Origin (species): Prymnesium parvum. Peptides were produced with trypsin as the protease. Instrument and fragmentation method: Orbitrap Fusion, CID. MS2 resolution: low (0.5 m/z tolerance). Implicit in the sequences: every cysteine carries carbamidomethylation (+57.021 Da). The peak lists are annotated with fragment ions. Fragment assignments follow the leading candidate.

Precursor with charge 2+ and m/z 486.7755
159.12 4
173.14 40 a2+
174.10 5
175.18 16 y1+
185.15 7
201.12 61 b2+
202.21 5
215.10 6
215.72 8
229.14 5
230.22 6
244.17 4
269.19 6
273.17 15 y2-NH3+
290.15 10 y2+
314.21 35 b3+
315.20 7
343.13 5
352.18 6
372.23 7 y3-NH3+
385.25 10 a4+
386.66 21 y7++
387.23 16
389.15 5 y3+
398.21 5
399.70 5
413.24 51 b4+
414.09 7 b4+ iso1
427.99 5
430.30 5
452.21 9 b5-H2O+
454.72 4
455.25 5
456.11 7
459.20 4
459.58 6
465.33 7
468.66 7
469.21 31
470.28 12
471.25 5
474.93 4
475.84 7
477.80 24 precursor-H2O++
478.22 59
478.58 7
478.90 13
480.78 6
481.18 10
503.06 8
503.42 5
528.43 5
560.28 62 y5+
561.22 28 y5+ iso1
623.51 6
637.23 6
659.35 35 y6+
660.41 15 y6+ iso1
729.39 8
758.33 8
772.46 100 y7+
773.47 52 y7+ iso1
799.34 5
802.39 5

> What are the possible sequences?
TVLVGNVDR (very high, 99%)

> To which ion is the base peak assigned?
The ion y7+ gives the peak at m/z 772.46; it corresponds to the last 7 residues (LVGNVDR), charge 1+.

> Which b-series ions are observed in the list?
b2, b3 and b4.

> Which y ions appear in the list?
y1, y2, y3, y5, y6 and y7.